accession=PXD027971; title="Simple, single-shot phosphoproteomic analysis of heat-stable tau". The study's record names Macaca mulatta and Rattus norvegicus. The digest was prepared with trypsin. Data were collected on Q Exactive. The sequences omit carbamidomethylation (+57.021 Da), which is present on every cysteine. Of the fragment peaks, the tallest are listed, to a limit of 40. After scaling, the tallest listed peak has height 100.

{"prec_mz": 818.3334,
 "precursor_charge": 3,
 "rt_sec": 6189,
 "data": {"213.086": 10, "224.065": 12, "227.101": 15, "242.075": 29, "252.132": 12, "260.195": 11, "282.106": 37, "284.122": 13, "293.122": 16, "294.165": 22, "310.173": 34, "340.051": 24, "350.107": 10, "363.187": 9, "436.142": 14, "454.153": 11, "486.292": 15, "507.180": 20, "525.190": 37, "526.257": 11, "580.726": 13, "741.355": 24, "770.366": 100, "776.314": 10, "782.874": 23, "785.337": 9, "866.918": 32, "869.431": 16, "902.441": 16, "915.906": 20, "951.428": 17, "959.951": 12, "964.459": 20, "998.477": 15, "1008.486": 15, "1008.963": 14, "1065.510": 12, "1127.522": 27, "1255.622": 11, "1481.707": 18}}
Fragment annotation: int PD 213.086; int PE 227.101; b3-H3PO4 242.075; int PDA 284.122; y2 310.173; b3 340.051; int PAT(+79.97) 350.107; b5-H3PO4 454.153; b6-H3PO4 525.190; y12²⁺ 741.355; y6 770.366; y13-H3PO4²⁺ 782.874; y15-H3PO4²⁺ 866.918; y7 869.431; y16-H3PO4²⁺ 902.441; y15²⁺ 915.906; y16²⁺ 951.428; y17-H3PO4²⁺ 959.951; y8 998.477; y18-H3PO4²⁺ 1008.486; y9 1127.522; y10 1255.622; y12 1481.707
Likeliest peptide: DGS(+79.97)PDAPAT(+79.97)PEKEEVPFSEYK
Confidence in the match: confident, 99%
Chemical formula: C101H151N23O44P2
Share of listed intensity explained: 67%
Backbone bonds with an ion: 10 of 20
Precursor neutral mass: 2451.978 Da